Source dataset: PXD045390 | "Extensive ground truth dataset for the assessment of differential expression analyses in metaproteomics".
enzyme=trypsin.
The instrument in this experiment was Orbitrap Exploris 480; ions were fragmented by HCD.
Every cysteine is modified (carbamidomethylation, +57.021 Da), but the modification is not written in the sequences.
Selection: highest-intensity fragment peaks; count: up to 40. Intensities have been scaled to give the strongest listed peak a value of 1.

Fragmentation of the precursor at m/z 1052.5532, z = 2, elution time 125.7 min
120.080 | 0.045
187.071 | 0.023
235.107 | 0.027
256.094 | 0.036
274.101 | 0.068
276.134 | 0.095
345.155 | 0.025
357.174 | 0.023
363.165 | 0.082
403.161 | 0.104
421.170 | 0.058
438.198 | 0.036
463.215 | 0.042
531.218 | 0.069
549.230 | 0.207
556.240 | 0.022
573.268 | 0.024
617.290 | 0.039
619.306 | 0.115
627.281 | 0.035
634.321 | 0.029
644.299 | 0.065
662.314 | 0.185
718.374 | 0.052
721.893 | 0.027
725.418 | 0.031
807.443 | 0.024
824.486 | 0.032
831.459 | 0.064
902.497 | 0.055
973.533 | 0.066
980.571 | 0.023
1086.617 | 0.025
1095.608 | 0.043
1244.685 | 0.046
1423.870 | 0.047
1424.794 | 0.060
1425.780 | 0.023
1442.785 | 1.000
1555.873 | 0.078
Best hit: DASFQIPTGTIAALVGVN[+0.9840]GSGK
Probability correct: 0.90
Close rivals: -
Modified residues: deamidation on N18
Theoretical neutral mass: 2103.0848 Da
Precursor neutral mass: 2103.092 Da
Residues whose order the peaks leave open: D1-A2, P7-T8, G9-T10, G16-V17, N18-K22
Annotated peaks: {"imm. F": 120.080, "b2": 187.071, "internal-SF": 235.107, "b3-H2O": 256.094, "b3": 274.101, "internal-FQ": 276.134, "internal-SFQ-H2O": 345.155, "internal-PTGT": 357.174, "internal-SFQ": 363.165, "b4-H2O": 403.161, "b4": 421.170, "y5": 463.215, "b5-H2O": 531.218, "b5": 549.230, "y7": 619.306, "a6": 634.321, "b6-H2O": 644.299, "b6": 662.314, "y8": 718.374, "y16++": 721.893, "y9": 831.459, "y10": 902.497, "y11": 973.533, "y12": 1086.617, "y14": 1244.685, "y16": 1442.785, "y17": 1555.873}